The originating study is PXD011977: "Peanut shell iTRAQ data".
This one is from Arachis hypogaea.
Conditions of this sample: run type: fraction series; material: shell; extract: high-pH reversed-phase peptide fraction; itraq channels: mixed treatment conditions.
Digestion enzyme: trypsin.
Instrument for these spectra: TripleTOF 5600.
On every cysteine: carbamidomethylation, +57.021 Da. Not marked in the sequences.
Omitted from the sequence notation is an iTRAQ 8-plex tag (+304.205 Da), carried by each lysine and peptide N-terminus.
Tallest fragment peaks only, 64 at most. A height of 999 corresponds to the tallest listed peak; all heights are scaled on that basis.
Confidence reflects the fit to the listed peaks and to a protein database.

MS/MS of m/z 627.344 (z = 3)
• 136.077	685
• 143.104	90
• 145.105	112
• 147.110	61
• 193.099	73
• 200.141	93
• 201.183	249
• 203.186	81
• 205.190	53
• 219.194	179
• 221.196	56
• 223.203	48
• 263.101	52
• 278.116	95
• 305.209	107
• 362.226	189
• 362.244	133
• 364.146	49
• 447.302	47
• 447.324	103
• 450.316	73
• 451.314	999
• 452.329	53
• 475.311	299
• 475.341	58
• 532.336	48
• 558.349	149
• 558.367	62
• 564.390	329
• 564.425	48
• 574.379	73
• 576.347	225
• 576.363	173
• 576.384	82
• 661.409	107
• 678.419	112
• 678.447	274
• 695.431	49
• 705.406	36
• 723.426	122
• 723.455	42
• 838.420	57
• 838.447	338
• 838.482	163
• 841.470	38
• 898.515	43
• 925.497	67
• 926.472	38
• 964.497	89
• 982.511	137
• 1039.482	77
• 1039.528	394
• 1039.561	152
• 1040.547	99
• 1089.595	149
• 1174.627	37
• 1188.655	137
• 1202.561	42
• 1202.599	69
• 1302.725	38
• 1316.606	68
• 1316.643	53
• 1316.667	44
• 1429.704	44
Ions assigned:
- y1 +K, 451.314
- y2 +I, 564.390
- y3 +N, 678.447
- y5 +GY, 898.515
- b1 +G, 362.226
- b2 +L, 475.311
- b3 +T, 576.363
- b4 +F, 723.426
- b5 +D, 838.447
- b6 +S, 925.497
- b7 +G, 982.511
- b8 +G, 1039.528
- b9 +Y, 1202.599
- b10 +N, 1316.643
- b11 +I, 1429.704
- y3-NH3, 661.409
- b3-H2O, 558.349
- b4-H2O, 705.406
- b7-H2O, 964.497
- a2, 447.324
- a4, 695.431
- int FD, 263.101
- int TFD, 364.146
- immonium Y, 136.077
- whole tag, 305.209
Best match: GLTFDSGGYNIK
Conf.: high
Modifications: only the fixed ones
Molecular formula: C71[13C]14H134N20[15N]2O25
Theoretical neutral mass: 1879.0301 Da
Backbone bonds with an ion: 11 of 11
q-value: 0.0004
Precursor neutral mass: 1879.010 Da